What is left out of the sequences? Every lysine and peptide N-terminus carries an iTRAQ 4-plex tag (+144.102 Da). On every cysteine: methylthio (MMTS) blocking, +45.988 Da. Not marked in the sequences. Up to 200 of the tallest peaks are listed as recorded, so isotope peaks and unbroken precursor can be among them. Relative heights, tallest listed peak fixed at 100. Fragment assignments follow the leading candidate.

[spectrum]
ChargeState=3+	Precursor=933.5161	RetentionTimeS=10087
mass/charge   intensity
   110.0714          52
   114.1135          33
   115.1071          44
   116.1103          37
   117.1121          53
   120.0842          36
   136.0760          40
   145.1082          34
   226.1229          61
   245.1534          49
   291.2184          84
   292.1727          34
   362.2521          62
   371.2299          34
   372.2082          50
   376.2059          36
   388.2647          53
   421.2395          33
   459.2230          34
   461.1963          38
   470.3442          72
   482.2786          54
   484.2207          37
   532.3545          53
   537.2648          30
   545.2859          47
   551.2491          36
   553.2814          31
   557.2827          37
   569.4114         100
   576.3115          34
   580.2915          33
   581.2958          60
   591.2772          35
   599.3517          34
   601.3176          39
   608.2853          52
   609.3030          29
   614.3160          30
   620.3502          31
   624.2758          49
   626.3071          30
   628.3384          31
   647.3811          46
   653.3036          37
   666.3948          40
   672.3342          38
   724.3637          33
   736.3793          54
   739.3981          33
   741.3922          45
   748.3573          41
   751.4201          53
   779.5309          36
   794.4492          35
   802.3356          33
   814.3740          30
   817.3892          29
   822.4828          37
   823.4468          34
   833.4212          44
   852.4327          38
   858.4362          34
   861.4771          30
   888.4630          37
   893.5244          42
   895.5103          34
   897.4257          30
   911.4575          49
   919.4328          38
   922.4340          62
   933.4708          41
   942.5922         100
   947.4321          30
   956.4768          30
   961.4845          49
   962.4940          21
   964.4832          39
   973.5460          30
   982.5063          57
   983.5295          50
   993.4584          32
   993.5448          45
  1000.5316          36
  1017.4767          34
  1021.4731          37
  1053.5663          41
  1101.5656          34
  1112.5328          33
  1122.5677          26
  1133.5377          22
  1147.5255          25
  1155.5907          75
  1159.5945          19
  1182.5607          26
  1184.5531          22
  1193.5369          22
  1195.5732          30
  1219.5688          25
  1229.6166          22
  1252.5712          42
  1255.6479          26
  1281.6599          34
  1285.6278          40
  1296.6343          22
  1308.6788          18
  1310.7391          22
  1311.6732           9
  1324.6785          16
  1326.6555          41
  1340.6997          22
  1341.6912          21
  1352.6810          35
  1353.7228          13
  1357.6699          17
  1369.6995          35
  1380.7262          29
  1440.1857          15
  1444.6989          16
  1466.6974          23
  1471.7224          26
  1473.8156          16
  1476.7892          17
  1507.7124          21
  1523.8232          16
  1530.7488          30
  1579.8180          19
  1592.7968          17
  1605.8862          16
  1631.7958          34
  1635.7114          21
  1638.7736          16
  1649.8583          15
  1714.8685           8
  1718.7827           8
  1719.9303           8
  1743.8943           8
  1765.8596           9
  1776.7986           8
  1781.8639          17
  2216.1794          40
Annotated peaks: y(1) +K (291.22) | y(2) +A (362.25) | y(4) +AV (532.35) | y(5) +D (647.38) | y(6) +F (794.45) | y(9) +AST (1053.57) | y(11) +TT (1255.65) | y(11)^2 (628.34) | b(3) +ILV (470.34) | b(4) +V (569.41) | y(12)-H2O (1308.68) | y(13)-NH3 (1380.73) | Imm-Y (136.08) | intact tag (145.11) | tag reporter (114.11) | tag reporter (115.11) | tag reporter (116.11) | tag reporter (117.11)
Peptide: ILVVPLYPQYAAATTASTFDAVAK
Confidence in the match: highly likely
Other candidates: -
Chemical formula: C126[13C]6H208N28[15N]2O36; Calculated monoisotopic mass: 2797.5510 Da; Source protein: Ferrochelatase (hemH, B7J3S5); Residues whose order the peaks leave open: I1-V3, P5-A13, A16-T18, A21-V22

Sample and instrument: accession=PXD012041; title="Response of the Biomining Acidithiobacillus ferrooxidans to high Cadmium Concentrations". Source organism: Acidithiobacillus ferrooxidans ATCC 53993. The protease used was trypsin. For these measurements the instrument was TripleTOF 5600.